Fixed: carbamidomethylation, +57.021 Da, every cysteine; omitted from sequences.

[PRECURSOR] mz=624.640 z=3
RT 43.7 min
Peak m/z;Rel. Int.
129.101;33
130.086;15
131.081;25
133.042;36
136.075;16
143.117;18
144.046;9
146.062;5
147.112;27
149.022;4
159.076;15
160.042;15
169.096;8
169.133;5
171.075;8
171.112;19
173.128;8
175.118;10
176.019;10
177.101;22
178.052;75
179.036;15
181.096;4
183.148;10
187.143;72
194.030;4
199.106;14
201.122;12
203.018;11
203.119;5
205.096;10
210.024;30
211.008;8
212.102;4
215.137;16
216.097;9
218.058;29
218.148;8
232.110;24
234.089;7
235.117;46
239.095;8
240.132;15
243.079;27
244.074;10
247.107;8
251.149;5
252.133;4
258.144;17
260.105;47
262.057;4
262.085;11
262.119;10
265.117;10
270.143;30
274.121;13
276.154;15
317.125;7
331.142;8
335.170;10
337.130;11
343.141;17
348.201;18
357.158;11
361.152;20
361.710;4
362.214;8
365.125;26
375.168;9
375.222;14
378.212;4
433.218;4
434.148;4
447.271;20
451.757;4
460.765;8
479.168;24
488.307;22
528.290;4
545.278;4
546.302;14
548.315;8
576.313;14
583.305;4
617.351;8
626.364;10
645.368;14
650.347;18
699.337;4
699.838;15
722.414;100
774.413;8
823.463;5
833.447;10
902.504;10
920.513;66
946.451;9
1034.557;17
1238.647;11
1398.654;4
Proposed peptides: {"VCTLCGFNPTPHLVEK": "99%"}
Elemental formula: C82H130N22O24S2 | Matched intensity: 44% | Cleavages seen: 12 of 15 | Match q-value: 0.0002 | Precursor neutral mass: 1870.898 Da | Order not shown by the fragments: V1-C2, G6-F7, P11-H12
Matched peaks: 147.112 y1+; 276.154 y2+; 375.222 y3+; 488.307 y4+; 722.414 y6+; 361.710 y6++; 823.463 y7+; 920.513 y8+; 460.765 y8++; 1034.557 y9+; 1238.647 y11+; 699.838 y12++; 260.105 b2+; 361.152 b3+; 129.101 y1-H2O+; 130.086 y1-NH3+; 258.144 y2-H2O+; 902.504 y8-H2O+; 451.757 y8-H2O++; 343.141 b3-H2O+; 232.110 a2+; 331.142 internal LCG; 348.201 internal PHL; 357.158 internal CTL-H2O; 365.125 internal CGF; 375.168 internal CTL; 433.218 internal PTPH; 447.271 internal PHLV; 479.168 internal CGFN; 546.302 internal PTPHL; 576.313 internal PHLVE; 645.368 internal PTPHLV; 133.042 immonium C(cam)

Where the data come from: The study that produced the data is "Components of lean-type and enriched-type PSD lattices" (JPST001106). Sample conditions: organism: Rattus norvegicus. Cleavage enzyme: trypsin. Setup: Q Exactive, HCD.